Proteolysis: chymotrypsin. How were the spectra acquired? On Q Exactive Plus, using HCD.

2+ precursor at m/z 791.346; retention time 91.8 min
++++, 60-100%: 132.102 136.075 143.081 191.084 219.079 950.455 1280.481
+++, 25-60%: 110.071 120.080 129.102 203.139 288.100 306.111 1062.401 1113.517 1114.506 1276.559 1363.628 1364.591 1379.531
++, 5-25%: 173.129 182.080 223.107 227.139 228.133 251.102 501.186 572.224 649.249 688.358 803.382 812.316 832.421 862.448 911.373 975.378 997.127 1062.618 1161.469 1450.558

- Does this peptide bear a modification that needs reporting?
  Negative.

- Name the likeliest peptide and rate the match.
  SMSYYFDRDDVAL (high, 99%)

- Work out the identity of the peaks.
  [(120.080, "immonium F"), (132.102, "y1"), (136.075, "immonium Y"), (191.084, "a2"), (203.139, "y2"), (219.079, "b2"), (223.107, "internal-SY-CO"), (251.102, "internal-SY"), (288.100, "b3-H2O"), (306.111, "b3"), (688.358, "y6"), (803.382, "y7"), (950.455, "y8"), (1113.517, "y9"), (1280.481, "b10"), (1363.628, "y11"), (1379.531, "b11")]

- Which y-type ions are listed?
  y1, y2, y6, y7, y8, y9 and y11.